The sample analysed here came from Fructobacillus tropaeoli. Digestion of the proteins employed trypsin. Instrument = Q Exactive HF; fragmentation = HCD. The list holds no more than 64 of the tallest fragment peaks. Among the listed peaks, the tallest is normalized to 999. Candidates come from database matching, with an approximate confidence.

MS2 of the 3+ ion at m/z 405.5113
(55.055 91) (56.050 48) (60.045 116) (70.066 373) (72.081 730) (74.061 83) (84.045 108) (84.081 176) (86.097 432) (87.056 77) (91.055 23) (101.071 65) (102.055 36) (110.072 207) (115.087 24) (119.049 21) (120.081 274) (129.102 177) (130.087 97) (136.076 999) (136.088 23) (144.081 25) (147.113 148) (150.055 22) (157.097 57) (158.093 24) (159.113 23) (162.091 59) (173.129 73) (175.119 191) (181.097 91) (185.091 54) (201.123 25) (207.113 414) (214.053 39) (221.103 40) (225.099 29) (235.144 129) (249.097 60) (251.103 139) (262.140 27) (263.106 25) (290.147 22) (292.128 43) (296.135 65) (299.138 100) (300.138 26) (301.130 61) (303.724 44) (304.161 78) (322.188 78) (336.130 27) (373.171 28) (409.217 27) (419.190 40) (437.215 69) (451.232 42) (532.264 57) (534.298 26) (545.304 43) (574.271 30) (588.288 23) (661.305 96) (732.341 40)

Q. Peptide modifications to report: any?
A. Yes, it has oxidation on M4.

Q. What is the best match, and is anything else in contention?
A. {"SFTM[Oxidation]GSHEFR": "90%"}

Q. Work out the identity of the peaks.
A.
- 60.045: a1+
- 74.061: immonium T
- 84.045: immonium E-H2O
- 102.055: immonium E
- 110.072: immonium H
- 120.081: immonium F
- 158.093: y1-NH3+
- 175.119: y1+
- 207.113: a2+
- 322.188: y2+
- 419.190: b4-CH4SO+
- 451.232: y3+
- 588.288: y4+
- 732.341: y6+